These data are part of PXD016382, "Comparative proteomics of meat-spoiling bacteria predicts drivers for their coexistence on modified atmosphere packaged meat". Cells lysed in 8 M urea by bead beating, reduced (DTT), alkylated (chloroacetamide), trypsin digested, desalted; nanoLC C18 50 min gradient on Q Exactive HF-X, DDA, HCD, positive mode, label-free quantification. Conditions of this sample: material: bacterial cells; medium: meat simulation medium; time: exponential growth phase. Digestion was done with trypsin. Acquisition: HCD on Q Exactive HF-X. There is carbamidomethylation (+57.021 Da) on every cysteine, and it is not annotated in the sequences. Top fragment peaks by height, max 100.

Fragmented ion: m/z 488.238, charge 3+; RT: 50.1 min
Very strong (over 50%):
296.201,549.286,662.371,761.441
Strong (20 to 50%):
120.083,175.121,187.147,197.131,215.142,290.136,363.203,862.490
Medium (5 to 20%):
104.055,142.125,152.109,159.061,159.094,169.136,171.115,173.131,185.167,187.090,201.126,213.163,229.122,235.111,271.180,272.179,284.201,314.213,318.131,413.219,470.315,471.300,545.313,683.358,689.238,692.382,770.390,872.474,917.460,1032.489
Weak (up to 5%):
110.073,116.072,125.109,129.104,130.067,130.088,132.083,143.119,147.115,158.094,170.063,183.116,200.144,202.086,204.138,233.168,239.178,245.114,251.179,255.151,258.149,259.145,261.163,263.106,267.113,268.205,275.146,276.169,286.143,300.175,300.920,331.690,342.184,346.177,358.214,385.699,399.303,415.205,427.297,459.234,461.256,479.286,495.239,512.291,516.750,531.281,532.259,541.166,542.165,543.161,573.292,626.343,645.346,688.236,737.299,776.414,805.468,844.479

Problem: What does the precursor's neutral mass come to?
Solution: 1461.692 Da. Working: subtract the proton mass 1.00728 from the m/z, then multiply by 3.

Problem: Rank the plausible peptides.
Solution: MWLDFSGNVHEK (very strong)

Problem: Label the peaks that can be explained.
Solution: y1 (147.115) | y3 (413.219) | y4 (512.291) | y6 (683.358) | y6^2+ (342.184) | y7 (770.390) | y7^2+ (385.699) | y8 (917.460) | y8^2+ (459.234) | y9 (1032.489) | y9^2+ (516.750) | y10^2+ (573.292) | b2 (318.131) | y1-H2O (129.104) | y1-NH3 (130.088) | y2-H2O (258.149) | a2 (290.136) | M immonium (104.055) | H immonium (110.073) | F immonium (120.083) | W immonium (159.094)

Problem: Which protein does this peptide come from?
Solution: Uncharacterized protein (BTBSAS_260012, A0A1D2KWW3, Brochothrix thermosphacta), residues 53 to 64.